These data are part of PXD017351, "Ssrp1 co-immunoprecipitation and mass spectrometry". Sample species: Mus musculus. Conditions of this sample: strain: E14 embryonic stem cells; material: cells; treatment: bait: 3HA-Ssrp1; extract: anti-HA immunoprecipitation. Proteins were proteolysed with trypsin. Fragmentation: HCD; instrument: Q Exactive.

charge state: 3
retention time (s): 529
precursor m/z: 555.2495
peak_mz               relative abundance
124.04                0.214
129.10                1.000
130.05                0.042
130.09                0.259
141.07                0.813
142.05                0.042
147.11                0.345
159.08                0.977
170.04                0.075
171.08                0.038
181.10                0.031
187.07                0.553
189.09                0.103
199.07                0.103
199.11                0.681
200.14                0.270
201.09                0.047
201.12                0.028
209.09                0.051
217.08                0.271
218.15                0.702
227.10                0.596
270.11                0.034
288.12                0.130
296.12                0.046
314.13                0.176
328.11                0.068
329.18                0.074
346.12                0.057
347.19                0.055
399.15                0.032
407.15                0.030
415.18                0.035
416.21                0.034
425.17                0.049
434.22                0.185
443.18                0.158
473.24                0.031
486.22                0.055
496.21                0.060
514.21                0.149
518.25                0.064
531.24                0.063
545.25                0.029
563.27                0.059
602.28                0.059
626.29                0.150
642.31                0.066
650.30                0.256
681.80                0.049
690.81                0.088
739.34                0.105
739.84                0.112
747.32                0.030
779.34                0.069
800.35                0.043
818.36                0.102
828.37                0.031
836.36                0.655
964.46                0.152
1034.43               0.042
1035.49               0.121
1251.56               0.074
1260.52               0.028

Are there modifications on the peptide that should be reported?
No, none to report.

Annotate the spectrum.
129.10 y1-18 | 130.09 y1-17 | 147.11 y1 | 159.08 a2 | 187.07 b2 | 189.09 internal ES-28 | 199.11 internal EP-28 | 200.14 y2-18 | 201.09 internal EA | 201.12 y2-17 | 209.09 internal EP-18 | 217.08 internal ES | 218.15 y2 | 227.10 internal EP | 270.11 internal SEA-18 | 288.12 internal SEA | 296.12 internal PES-18 | 314.13 internal PES | 328.11 internal ESE-18 | 329.18 y3-18 | 346.12 internal ESE | 347.19 y3 | 416.21 y4-18 | 434.22 y4 | 443.18 internal EPES | 514.21 internal PESEA | 518.25 y10(2+) | 545.25 y5-18 | 563.27 y5 | 626.29 y12(2+) | 642.31 internal PESEAK | 650.30 y6 | 681.80 y13-18(2+) | 690.81 y13(2+) | 739.34 y14(2+) | 739.84 y14(2+) isotope | 779.34 y7 | 818.36 y8-18 | 828.37 b8 | 836.36 y8 | 964.46 y9 | 1035.49 y10 | 1251.56 y12

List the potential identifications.
GEPESEAKGESESEAK (prob. 99%)

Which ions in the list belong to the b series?
b2 and b8.

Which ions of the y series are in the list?
y1, y2, y3, y4, y5, y6, y7, y8, y9, y10, y12, y13 and y14.

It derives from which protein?
Germ cell nuclear acidic protein (Gcna, A0A1D9BZF0), residues 199 to 214.